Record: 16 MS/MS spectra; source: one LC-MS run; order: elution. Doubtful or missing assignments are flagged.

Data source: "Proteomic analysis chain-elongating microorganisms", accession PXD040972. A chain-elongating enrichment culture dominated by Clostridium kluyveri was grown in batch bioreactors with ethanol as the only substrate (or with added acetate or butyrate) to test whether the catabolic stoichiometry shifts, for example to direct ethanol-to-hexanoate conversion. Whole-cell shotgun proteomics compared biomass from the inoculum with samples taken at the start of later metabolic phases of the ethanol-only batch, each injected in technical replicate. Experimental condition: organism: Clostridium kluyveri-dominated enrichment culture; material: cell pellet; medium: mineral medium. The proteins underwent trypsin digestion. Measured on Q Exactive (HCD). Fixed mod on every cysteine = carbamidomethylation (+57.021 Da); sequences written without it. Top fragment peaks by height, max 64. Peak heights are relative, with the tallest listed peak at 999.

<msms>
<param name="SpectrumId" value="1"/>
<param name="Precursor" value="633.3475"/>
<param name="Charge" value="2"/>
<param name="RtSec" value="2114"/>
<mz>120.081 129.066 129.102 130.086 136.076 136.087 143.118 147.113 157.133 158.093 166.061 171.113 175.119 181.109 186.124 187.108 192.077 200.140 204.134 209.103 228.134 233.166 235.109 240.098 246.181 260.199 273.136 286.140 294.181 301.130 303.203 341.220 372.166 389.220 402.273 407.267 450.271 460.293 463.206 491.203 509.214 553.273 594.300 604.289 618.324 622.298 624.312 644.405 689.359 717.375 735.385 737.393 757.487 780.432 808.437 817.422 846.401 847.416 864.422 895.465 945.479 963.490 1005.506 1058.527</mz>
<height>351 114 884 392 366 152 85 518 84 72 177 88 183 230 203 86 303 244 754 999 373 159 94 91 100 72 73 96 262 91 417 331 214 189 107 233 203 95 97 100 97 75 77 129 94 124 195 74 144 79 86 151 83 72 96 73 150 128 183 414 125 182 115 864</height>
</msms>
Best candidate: EQNHLIEVVGK
Conf.: 75%
Marked peaks: 129.102 (y1-H2O) | 130.086 (y1-NH3) | 147.113 (y1) | 186.124 (y2-H2O) | 187.108 (y2-NH3) | 204.134 (y2) | 240.098 (b2-H2O) | 303.203 (y3) | 402.273 (y4) | 491.203 (b4-H2O) | 509.214 (b4) | 594.300 (a5) | 604.289 (b5-H2O) | 622.298 (b5) | 644.405 (y6) | 717.375 (b6-H2O) | 735.385 (b6) | 757.487 (y7) | 846.401 (b7-H2O) | 864.422 (b7) | 945.479 (b8-H2O) | 963.490 (b8)

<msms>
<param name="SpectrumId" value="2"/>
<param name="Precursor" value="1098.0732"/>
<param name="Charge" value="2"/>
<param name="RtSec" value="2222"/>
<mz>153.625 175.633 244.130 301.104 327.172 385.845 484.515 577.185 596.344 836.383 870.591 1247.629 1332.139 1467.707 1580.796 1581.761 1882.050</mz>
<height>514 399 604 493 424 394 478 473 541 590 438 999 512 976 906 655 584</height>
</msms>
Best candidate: DKTVAVLGYGSQGHAHAQNLK selected as M+1
Conf.: 60%
Marked peaks: 244.130 (b2) | 327.172 (b3-H2O) | 596.344 (b6-H2O) | 1247.629 (y12) | 1467.707 (y14) | 1580.796 (y15)

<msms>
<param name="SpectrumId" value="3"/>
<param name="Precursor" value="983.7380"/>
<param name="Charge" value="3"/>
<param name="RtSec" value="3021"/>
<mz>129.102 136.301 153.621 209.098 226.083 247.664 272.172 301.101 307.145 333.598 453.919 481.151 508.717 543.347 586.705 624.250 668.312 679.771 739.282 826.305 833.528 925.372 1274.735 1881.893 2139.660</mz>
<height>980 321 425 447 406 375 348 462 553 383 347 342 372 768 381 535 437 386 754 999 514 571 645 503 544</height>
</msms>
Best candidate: QNTNNINSNMNSSSSSAGSQVSDADMCK selected as M+1
Conf.: 30%
Alternative assignments: QNTNNINSN(+0.98)MNSSSSSAGSQVSDADMCK 5%; QNTNNINSNMN(+0.98)SSSSSAGSQVSDADMCK 5%
A deamidated peptide is hard to tell from a heavier isotope of the unmodified one.
Marked peaks (best match): 129.102 (y1-H2O) | 226.083 (b2-NH3) | 307.145 (y2) | 624.250 (y5) | 668.312 (b6-NH3) | 739.282 (y6) | 826.305 (y7) | 925.372 (y8)

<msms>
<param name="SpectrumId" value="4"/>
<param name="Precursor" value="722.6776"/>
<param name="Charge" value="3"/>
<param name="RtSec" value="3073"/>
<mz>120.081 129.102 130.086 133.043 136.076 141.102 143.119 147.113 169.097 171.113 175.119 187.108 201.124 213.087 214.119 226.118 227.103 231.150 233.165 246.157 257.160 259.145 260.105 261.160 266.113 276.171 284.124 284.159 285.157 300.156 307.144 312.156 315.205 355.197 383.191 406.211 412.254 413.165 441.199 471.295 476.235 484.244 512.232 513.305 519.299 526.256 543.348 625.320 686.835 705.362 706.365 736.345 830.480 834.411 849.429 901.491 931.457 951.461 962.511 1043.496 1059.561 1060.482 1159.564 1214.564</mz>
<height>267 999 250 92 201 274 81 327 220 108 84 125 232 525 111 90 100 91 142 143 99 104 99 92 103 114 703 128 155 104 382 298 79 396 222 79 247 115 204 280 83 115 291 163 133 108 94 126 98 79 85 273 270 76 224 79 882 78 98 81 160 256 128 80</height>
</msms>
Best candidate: KFVCTVCGYVHEGDTPPAK selected as M+1
Conf.: 90%
Marked peaks: 120.081 (immonium F) | 129.102 (y1-H2O) | 130.086 (y1-NH3) | 133.043 (immonium C(cam)) | 136.076 (immonium Y) | 147.113 (y1) | 201.124 (y2-NH3) | 259.145 (b2-NH3) | 276.171 (b2) | 315.205 (y3) | 412.254 (y4) | 476.235 (y9^2) | 513.305 (y5) | 951.461 (y9) | 1214.564 (b10)

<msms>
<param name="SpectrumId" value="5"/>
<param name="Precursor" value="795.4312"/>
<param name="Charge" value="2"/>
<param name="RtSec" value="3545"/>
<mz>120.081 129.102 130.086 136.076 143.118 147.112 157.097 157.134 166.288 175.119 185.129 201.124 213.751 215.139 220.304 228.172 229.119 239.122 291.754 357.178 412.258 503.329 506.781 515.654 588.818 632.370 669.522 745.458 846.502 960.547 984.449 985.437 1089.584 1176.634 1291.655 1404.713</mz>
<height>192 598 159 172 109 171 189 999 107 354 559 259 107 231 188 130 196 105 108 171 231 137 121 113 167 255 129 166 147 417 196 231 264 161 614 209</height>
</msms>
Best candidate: AIIDSENTIESIKR selected as M+1
Conf.: 99%
Marked peaks: 157.134 (a2) | 175.119 (y1) | 185.129 (b2) | 201.124 (int SI) | 215.139 (int TI) | 229.119 (int ID) | 503.329 (y4) | 588.818 (y10^2) | 632.370 (y5) | 745.458 (y6) | 846.502 (y7) | 960.547 (y8) | 1089.584 (y9) | 1176.634 (y10) | 1291.655 (y11) | 1404.713 (y12)

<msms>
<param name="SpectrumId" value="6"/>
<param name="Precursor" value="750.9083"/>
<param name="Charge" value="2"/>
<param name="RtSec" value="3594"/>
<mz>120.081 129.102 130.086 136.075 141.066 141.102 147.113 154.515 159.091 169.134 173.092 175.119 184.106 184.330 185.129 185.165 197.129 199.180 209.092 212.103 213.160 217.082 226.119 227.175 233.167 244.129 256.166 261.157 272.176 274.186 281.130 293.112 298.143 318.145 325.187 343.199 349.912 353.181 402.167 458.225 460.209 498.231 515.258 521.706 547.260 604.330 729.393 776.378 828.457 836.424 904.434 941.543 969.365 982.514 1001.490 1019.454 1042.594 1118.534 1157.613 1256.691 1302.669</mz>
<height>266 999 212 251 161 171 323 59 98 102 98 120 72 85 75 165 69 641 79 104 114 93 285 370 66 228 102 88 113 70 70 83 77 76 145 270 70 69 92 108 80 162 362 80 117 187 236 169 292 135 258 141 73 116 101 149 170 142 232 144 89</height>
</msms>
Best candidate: DKVDTLVTIPNER selected as M+1
Conf.: 99%
Marked peaks: 175.119 (y1) | 226.119 (b2-H2O) | 244.129 (b2) | 325.187 (b3-H2O) | 343.199 (b3) | 458.225 (b4) | 498.231 (y4-NH3) | 515.258 (y4) | 729.393 (y6) | 828.457 (y7) | 941.543 (y8) | 1042.594 (y9) | 1157.613 (y10) | 1256.691 (y11)

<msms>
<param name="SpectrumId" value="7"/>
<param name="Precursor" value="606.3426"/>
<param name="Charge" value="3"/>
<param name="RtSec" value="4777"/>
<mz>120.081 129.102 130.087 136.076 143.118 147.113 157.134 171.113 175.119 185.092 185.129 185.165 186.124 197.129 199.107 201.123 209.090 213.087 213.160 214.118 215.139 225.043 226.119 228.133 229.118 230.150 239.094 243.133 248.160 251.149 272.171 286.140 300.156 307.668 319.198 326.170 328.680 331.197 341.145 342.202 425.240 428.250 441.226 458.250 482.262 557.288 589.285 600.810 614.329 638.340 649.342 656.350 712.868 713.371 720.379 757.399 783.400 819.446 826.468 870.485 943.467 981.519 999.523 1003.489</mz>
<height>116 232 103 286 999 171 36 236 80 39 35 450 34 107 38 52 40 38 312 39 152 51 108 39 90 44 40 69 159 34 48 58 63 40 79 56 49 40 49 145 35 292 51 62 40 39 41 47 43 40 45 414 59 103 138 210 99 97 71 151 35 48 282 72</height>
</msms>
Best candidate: NVHLGAGAVVAGVLEPPSK selected as M+2
Conf.: 90%
Marked peaks: 129.102 (y1-H2O) | 130.087 (y1-NH3) | 147.113 (y1) | 186.124 (a2) | 214.118 (b2) | 331.197 (y3) | 428.250 (y4) | 557.288 (y5) | 649.342 (b7) | 720.379 (b8) | 819.446 (b9) | 826.468 (y8)

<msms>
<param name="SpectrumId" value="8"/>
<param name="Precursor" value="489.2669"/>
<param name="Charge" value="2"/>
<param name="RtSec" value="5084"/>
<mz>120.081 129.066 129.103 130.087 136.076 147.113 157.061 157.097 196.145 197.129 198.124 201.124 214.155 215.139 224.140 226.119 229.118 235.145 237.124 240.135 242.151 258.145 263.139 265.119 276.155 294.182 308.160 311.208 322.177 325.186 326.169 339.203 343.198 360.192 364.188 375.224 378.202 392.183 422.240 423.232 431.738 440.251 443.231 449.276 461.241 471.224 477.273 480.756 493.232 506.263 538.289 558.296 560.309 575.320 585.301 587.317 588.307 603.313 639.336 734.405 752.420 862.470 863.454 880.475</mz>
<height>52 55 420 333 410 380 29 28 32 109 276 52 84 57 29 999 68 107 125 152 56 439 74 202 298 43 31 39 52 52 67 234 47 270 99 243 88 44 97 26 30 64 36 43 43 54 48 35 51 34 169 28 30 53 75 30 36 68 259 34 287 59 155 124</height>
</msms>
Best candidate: PQITYVEK
Conf.: 99%
Marked peaks: 129.103 (y1-H2O) | 130.087 (y1-NH3) | 136.076 (immonium Y) | 147.113 (y1) | 197.129 (int IT-H2O) | 198.124 (a2) | 201.124 (int VE-CO) | 214.155 (int QI-CO) | 215.139 (int IT) | 226.119 (b2) | 229.118 (int VE) | 235.145 (int YV-CO) | 237.124 (int TY-CO) | 242.151 (int QI) | 258.145 (y2-H2O) | 263.139 (int YV) | 265.119 (int TY) | 276.155 (y2) | 311.208 (a3) | 322.177 (b3-NH3) | 325.186 (int QIT-H2O) | 339.203 (b3) | 343.198 (int QIT) | 360.192 (int ITY-H2O) | 364.188 (int TYV) | 375.224 (y3) | 378.202 (int ITY) | 392.183 (int YVE) | 422.240 (b4-H2O) | 431.738 (y7-H2O^2) | 440.251 (b4) | 477.273 (int ITYV) | 480.756 (precursor-NH3^2) | 493.232 (int TYVE) | 506.263 (int QITY) | 538.289 (y4) | 575.320 (a5) | 585.301 (b5-H2O) | 603.313 (b5) | 639.336 (y5) | 734.405 (y6-H2O) | 752.420 (y6) | 862.470 (y7-H2O) | 863.454 (y7-NH3) | 880.475 (y7)

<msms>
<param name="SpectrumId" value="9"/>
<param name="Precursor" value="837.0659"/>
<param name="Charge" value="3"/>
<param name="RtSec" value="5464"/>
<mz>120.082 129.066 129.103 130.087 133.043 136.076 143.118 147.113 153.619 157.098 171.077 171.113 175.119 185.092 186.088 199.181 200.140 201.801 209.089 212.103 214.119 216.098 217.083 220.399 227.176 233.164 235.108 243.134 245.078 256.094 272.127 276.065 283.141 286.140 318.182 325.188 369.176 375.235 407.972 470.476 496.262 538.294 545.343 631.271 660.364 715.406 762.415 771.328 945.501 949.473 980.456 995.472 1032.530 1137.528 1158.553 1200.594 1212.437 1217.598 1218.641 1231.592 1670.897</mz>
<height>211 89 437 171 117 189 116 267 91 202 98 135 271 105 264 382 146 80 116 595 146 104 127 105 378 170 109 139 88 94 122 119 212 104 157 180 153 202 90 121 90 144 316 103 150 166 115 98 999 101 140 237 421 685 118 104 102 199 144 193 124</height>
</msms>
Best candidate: ILESACGPCIGMGQSPSTDAVSLR selected as M+3
Conf.: 90%
Marked peaks: 133.043 (immonium C(cam)) | 175.119 (y1) | 199.181 (a2) | 227.176 (b2) | 272.127 (int SPS) | 286.140 (int PST) | 375.235 (y3) | 545.343 (y5) | 660.364 (y6) | 945.501 (y9) | 1032.530 (y10) | 1200.594 (y12-NH3) | 1217.598 (y12)

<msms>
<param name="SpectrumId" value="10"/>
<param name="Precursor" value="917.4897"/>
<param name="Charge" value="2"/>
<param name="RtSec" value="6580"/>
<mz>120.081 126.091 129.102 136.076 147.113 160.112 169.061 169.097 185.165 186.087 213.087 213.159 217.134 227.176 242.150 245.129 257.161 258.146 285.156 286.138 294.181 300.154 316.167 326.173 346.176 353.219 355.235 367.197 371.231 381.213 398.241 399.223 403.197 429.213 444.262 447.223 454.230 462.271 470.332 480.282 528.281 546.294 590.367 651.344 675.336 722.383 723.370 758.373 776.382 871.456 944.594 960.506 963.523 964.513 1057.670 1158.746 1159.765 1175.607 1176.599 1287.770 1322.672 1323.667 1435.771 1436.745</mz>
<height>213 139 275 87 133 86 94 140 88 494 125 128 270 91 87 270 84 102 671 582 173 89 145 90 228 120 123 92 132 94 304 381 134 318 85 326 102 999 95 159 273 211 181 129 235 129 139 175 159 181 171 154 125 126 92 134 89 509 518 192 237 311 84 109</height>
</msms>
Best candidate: no reliable match

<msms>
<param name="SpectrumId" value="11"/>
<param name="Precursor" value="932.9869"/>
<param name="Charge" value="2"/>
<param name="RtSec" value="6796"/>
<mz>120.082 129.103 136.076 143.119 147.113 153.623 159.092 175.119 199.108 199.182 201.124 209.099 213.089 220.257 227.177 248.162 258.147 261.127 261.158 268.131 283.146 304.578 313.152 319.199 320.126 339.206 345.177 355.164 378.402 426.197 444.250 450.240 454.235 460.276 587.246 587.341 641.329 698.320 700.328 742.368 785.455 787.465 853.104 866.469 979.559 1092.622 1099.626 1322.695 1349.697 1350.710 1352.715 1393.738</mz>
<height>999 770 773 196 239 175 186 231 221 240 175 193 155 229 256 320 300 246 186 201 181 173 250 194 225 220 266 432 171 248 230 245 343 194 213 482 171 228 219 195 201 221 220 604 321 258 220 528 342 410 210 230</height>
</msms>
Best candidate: VSNGIADDLLTTTIMATK selected as M+1
Conf.: 60%
Alternative assignments: VSN(+0.98)GIADDLLTTTIMATK 40%
A deamidated peptide is hard to tell from a heavier isotope of the unmodified one.
Marked peaks (best match): 129.103 (y1-H2O) | 147.113 (y1) | 248.162 (y2) | 319.199 (y3) | 450.240 (y4) | 454.235 (b5-NH3) | 866.469 (y8) | 979.559 (y9) | 1322.695 (y12) | 1393.738 (y13)

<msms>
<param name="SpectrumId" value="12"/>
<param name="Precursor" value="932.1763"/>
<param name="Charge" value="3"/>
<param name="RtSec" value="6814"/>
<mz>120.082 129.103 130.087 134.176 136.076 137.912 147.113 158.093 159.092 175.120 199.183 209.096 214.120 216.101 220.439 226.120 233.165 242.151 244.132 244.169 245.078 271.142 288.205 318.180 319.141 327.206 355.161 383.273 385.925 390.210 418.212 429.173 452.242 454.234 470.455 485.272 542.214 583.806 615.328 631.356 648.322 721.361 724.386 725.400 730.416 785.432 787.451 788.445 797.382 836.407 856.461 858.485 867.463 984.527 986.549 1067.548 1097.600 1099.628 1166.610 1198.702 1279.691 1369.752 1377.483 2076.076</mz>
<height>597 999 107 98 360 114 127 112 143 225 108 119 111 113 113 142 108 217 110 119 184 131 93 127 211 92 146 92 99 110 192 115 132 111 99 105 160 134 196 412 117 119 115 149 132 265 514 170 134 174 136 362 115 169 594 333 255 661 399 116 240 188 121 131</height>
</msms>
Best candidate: AGIKPEQVDEVIFGNVIQAGLGQSPAR selected as M+1
Conf.: 85%
Marked peaks: 120.082 (immonium F) | 158.093 (y1-NH3) | 175.120 (y1) | 242.151 (b3) | 271.142 (y5-NH3^2) | 319.141 (int FGN) | 327.206 (int NVI) | 355.161 (int PEQ) | 418.212 (int FGNV) | 454.234 (int PEQV) | 583.806 (b11^2) | 615.328 (y6) | 724.386 (b7) | 785.432 (y8) | 856.461 (y9) | 984.527 (y10) | 1067.548 (b10) | 1097.600 (y11) | 1166.610 (b11) | 1279.691 (b12)

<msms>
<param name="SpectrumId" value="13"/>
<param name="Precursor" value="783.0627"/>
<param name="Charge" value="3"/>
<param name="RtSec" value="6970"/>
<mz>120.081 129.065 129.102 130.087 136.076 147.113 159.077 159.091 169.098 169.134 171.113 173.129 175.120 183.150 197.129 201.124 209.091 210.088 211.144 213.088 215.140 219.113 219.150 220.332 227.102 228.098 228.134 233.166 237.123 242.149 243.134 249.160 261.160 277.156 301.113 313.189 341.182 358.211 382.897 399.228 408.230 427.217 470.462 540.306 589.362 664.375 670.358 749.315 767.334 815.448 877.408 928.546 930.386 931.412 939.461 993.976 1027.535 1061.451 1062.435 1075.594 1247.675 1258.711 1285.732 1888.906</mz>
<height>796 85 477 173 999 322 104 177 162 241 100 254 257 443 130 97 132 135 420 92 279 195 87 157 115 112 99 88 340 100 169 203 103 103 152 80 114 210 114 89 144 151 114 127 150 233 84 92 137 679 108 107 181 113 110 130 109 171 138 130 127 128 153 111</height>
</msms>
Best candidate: ETGHENVYMPLFIPESLLEK selected as M+1
Conf.: 90%
Marked peaks: 120.081 (immonium F) | 129.102 (y1-H2O) | 130.087 (y1-NH3) | 136.076 (immonium Y) | 147.113 (y1) | 213.088 (b2-H2O) | 358.211 (int PLF) | 399.228 (y7-H2O^2) | 408.230 (y7^2) | 427.217 (int IPES) | 540.306 (int PESLL) | 589.362 (y5) | 749.315 (b7-H2O) | 767.334 (b7) | 815.448 (y7) | 928.546 (y8) | 930.386 (b8) | 1061.451 (b9) | 1075.594 (y9) | 1285.732 (y11)

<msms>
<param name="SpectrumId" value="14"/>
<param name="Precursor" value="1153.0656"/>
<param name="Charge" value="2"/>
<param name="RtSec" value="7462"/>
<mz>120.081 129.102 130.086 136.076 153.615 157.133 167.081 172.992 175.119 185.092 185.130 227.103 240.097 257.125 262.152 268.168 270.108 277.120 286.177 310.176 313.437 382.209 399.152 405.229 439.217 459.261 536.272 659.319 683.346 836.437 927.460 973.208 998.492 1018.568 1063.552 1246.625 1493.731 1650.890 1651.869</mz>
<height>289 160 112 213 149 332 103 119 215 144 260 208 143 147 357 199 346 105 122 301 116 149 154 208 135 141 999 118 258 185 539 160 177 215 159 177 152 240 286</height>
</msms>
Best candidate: ALTNPGDEFITFAPFFPEYK selected as M+1
Conf.: 90%
Marked peaks: 120.081 (immonium F) | 129.102 (y1-H2O) | 130.086 (y1-NH3) | 136.076 (immonium Y) | 157.133 (a2) | 185.130 (b2) | 227.103 (int PE) | 268.168 (b3-H2O) | 270.108 (int PGD) | 277.120 (int EF) | 286.177 (b3) | 310.176 (y2) | 382.209 (b4-H2O) | 399.152 (int PGDE) | 439.217 (y3) | 536.272 (y4) | 683.346 (y5) | 927.460 (y7) | 998.492 (y8) | 1246.625 (y10)

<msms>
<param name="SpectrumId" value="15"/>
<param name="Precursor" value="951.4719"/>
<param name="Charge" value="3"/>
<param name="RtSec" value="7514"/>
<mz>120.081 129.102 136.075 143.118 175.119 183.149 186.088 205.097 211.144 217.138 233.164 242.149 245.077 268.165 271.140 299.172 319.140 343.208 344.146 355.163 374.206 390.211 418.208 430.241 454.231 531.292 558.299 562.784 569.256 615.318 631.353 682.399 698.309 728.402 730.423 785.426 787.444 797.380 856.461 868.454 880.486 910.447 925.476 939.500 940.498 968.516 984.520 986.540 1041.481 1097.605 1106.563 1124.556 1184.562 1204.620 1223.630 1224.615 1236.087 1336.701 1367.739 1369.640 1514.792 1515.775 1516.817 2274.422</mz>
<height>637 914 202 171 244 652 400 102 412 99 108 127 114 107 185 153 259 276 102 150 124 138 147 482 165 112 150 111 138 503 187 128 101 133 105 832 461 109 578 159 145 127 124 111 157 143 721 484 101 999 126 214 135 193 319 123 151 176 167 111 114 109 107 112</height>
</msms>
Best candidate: AVPIYQTTSFVFKDADEAADFFQLK selected as M+1
Conf.: 80%
Marked peaks: 120.081 (immonium F) | 129.102 (y1-H2O) | 136.075 (immonium Y) | 143.118 (a2) | 268.165 (b3) | 390.211 (y6-H2O^2) | 682.399 (y5) | 856.461 (b8-H2O) | 868.454 (y7) | 939.500 (y8) | 940.498 (y8 13C) | 1236.087 (y21^2) | 1336.701 (b12-H2O) | 1369.640 (y12)

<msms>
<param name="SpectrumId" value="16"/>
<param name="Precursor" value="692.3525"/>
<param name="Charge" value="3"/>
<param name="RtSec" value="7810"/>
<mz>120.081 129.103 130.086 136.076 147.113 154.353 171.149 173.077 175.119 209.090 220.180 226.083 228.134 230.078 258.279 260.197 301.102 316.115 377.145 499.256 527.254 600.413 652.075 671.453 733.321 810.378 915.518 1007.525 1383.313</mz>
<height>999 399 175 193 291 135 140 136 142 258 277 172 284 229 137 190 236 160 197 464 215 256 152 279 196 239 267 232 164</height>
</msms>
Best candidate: NDFENIAQNLDEALQVLK selected as M+1
Conf.: 85%
Marked peaks: 120.081 (immonium F) | 129.103 (y1-H2O) | 130.086 (y1-NH3) | 147.113 (y1) | 228.134 (int NI) | 230.078 (b2) | 260.197 (y2) | 316.115 (int DEA) | 377.145 (b3) | 600.413 (y5) | 671.453 (y6) | 733.321 (b6) | 915.518 (y8)